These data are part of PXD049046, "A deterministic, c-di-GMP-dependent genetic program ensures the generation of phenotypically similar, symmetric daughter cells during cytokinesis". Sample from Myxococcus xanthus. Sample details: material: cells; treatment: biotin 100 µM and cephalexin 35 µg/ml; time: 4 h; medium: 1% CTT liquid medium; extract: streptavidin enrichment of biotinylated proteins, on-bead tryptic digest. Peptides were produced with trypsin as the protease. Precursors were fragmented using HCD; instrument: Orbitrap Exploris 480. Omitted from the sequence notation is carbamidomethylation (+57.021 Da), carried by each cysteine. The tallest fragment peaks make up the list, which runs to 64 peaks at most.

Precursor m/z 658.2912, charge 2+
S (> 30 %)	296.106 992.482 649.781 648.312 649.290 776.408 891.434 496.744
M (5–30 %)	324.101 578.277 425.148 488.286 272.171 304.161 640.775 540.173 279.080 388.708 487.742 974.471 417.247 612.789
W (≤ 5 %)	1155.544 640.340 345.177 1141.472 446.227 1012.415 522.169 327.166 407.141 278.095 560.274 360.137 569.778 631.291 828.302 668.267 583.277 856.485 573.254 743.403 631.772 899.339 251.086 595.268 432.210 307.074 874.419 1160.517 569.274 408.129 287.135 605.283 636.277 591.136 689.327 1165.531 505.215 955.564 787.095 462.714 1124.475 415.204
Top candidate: CYTDKCAIER [99%]
Mods: only the fixed ones
Chemical formula: C53H86N16O19S2
Theoretical neutral mass: 1314.5697 Da
Matched intensity: 86%
Bond coverage: 9 of 9
Protein match: Small ribosomal subunit protein uS4A (rpsD1, Q1D749)
Protein's organism: Myxococcus xanthus
Neutral mass: 1314.568 Da
Fragment ions:
* 304.161 = y2+ +ER
* 417.247 = y3+ +I
* 488.286 = y4+ +A
* 648.312 = y5+ +C
* 776.408 = y6+ +K
* 388.708 = y6++
* 891.434 = y7+ +D
* 992.482 = y8+ +T
* 496.744 = y8++
* 1155.544 = y9+ +Y
* 578.277 = y9++
* 324.101 = b2+ +CY
* 425.148 = b3+ +T
* 540.173 = b4+ +D
* 668.267 = b5+ +K
* 828.302 = b6+ +C
* 899.339 = b7+ +A
* 1012.415 = b8+ +I
* 1141.472 = b9+ +E
* 287.135 = y2-NH3+
* 631.291 = y5-NH3+
* 974.471 = y8-H2O+
* 487.742 = y8-H2O++
* 569.274 = y9-H2O++
* 407.141 = b3-H2O+
* 522.169 = b4-H2O+
* 296.106 = a2+
* 649.290 = precursor-H2O++
* 649.781 = precursor-NH3++
* 327.166 = internal TDK-H2O
* 345.177 = internal TDK